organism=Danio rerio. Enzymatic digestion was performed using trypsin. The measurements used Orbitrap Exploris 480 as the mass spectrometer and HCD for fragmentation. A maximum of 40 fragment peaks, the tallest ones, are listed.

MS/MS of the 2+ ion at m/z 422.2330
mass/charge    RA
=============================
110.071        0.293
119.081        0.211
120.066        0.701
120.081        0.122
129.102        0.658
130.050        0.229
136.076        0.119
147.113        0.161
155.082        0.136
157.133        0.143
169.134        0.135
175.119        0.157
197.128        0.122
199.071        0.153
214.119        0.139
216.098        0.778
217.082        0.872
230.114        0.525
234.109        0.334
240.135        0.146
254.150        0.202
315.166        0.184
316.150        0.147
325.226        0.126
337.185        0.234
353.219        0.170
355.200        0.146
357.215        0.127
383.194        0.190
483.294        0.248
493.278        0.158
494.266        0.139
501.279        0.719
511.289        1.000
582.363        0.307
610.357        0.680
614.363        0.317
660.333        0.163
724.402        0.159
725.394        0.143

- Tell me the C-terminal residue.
  Threonine, symbol T.

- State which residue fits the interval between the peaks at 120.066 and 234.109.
  The distance between the peaks is 114.043, which fits the residue mass of asparagine (N), 114.043.

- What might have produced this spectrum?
  1. KEGPVVNT [high, 98%]

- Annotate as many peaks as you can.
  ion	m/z
y1	120.066
GP internal	155.082
PV-28 internal	169.134
PV internal	197.128
VN internal	214.119
y2-18	216.098
y2-17	217.082
y2	234.109
b2-18	240.135
GPV internal	254.150
b3	315.166
y3-17	316.150
GPVV internal	353.219
EGPV internal	383.194
a5	483.294
b5-18	493.278
b5-17	494.266
b5	511.289
a6	582.363
b6	610.357
b7	724.402

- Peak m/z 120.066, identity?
  m/z 120.066 is assigned as y1, that is, the last residue (T), charge 1+.

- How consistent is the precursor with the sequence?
  theoretical_mz=422.2322; error=+2.0 ppm.

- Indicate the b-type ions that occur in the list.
  b3, b5, b6 and b7.

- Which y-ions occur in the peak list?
  y1 and y2.